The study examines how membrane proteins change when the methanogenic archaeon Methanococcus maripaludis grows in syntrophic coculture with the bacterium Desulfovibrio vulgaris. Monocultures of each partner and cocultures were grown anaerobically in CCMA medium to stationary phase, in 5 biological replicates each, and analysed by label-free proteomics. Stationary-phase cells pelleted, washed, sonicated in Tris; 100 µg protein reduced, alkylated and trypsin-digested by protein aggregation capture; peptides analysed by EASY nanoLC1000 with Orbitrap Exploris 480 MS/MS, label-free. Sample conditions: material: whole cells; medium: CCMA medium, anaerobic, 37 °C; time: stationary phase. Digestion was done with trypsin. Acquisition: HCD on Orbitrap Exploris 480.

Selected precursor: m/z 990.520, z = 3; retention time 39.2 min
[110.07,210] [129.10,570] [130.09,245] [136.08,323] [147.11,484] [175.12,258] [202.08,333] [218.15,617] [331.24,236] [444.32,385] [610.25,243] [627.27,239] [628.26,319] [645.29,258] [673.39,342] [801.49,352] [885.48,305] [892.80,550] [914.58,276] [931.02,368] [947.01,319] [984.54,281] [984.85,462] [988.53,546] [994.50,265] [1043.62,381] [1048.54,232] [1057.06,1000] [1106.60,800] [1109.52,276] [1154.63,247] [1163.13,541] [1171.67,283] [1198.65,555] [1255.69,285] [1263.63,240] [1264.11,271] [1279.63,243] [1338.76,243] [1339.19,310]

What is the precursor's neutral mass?
The neutral mass is 2968.538 Da, from (m/z − 1.00728) × 3.

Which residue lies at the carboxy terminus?
It is lysine (K).

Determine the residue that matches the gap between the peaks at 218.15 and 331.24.
The step is 113.09; leucine or isoleucine (L/I) has residue mass 113.08 and matches it.

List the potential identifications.
SNDGSLAIVHN[Deamidated]GIIENYQELKNDLLAK
Estimated confidence: 99%
Competing matches: none in contention

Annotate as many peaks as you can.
[(1057.06, "y(18)^2+"), (1106.60, "y(19)^2+"), (218.15, "y(2)"), (129.10, "y(1)-H2O"), (1198.65, "y(21)^2+"), (988.53, "y(17)^2+"), (1163.13, "y(20)^2+"), (147.11, "y(1)"), (984.85, "prec-NH3^3+"), (444.32, "y(4)"), (1043.62, "y(9)"), (931.02, "y(16)^2+"), (801.49, "y(7)"), (673.39, "y(6)"), (202.08, "b(2)"), (136.08, "imm(Y)"), (628.26, "b(7)-NH3"), (1171.67, "y(10)"), (914.58, "y(8)"), (1109.52, "b(11)"), (994.50, "b(10)"), (645.29, "b(7)"), (1154.63, "y(10)-NH3"), (130.09, "y(1)-NH3"), (1279.63, "b(13)"), (1263.63, "b(23)^2+"), (627.27, "b(7)-H2O"), (331.24, "y(3)"), (1048.54, "y(18)-NH3^2+"), (110.07, "imm(H)")]

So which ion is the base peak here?
At m/z 1057.06: y(18)^2+, corresponding to the last 18 residues (HNGIIENYQELKNDLLAK), charge 2+.

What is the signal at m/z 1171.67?
You are looking at y(10) at m/z 1171.67, which corresponds to the last 10 residues (QELKNDLLAK), charge 1+.

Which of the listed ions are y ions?
y1, y2, y3, y4, y6, y7, y8, y9, y10, y16, y17, y18, y19, y20 and y21.

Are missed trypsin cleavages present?
Missed cleavage count: 1; located after K21.